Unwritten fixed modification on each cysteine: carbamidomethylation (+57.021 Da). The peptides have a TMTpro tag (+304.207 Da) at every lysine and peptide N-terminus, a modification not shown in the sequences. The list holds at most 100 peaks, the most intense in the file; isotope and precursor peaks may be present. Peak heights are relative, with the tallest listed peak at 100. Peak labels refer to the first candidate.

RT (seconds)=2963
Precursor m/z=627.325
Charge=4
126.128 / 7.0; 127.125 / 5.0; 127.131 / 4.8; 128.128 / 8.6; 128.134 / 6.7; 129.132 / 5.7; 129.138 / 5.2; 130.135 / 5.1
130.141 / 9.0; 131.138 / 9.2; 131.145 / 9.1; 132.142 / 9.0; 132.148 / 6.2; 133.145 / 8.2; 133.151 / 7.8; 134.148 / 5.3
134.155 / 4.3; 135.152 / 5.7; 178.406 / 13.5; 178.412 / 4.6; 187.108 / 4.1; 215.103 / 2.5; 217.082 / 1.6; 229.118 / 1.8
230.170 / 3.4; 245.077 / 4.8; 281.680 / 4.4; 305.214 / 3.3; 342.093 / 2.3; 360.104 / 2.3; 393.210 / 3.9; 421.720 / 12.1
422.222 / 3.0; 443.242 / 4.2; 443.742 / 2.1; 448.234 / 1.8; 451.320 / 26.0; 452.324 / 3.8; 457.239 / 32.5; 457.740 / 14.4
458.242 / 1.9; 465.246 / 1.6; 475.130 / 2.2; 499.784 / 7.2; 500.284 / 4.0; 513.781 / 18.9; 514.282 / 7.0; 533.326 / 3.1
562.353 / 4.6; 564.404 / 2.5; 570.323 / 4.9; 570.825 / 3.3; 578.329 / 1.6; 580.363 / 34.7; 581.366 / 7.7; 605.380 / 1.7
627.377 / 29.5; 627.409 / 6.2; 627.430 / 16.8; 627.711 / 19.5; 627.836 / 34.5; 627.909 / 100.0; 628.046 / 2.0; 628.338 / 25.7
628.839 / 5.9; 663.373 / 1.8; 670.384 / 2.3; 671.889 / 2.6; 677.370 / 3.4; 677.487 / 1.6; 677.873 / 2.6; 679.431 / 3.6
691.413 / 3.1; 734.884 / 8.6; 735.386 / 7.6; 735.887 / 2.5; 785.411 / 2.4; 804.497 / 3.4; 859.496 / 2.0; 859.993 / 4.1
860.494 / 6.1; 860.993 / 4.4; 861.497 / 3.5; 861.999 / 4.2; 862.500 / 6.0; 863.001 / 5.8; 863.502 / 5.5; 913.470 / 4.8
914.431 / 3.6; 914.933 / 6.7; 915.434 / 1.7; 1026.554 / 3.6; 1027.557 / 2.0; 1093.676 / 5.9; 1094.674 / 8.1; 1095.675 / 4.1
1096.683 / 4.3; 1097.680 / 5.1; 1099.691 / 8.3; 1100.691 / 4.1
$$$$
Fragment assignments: {"580.363": "y2", "457.239": "b6^2", "451.320": "y1", "513.781": "b7^2", "457.740": "b6^2 iso1", "421.720": "b5^2", "131.138": "tag reporter", "131.145": "tag reporter", "132.142": "tag reporter", "130.141": "tag reporter", "128.128": "tag reporter", "734.884": "b11^2", "133.145": "tag reporter", "133.151": "tag reporter", "581.366": "y2 iso1", "735.386": "b11^2 iso1", "514.282": "b7^2 iso1", "126.128": "tag reporter", "128.134": "tag reporter", "914.933": "b14^2 iso1", "132.148": "tag reporter", "129.132": "tag reporter", "135.152": "tag reporter", "134.148": "tag reporter", "129.138": "tag reporter", "130.135": "tag reporter", "127.125": "tag reporter", "570.323": "b8^2", "127.131": "tag reporter", "913.470": "b6", "245.077": "DE internal", "562.353": "y2-H2O", "281.680": "y2-H2O^2", "134.155": "tag reporter", "187.108": "DV-CO internal", "393.210": "b4^2", "452.324": "y1 iso1", "914.431": "b14^2", "1026.554": "b7", "679.431": "y3", "677.370": "b10^2", "305.214": "cleaved tag", "570.825": "b8^2 iso1", "533.326": "b2", "422.222": "b5^2 iso1", "677.873": "b10^2 iso1", "735.887": "b11^2 iso2", "215.103": "DV internal", "785.411": "b4", "360.104": "DED internal", "670.384": "b3", "342.093": "DED-H2O internal", "475.130": "DEDD internal", "1027.557": "b7 iso1", "458.242": "b6^2 iso2", "229.118": "LD internal", "448.234": "b6-H2O^2", "915.434": "b14^2 iso2", "217.082": "DE-CO internal"}
Peptide: LDHDGAILDVDEDDVEK
Assignment confidence: very high, 99%
Other possibilities: nothing close
Modified residues: only the fixed ones; Chemical formula: C95[13C]14H174N22[15N]4O40; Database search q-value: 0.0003; Protein match: Unconventional myosin-XVIIIa (MYO18A, Q92614); Measured neutral mass: 2505.271 Da; Residues whose order the peaks leave open: L1-D2, D9-V10, E12-D14

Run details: organism=Homo sapiens. Sample details: strain: HCT116; material: cell lysate; extract: soluble fraction after 48-58 °C heat gradient; multiplexed treatments: water control, O-acetyl-ADP-ribose, ADP-ribose, nicotinamide, NAD, AMP (1 mM each). Protease used: trypsin. Instrument = Orbitrap Fusion Lumos; fragmentation = HCD.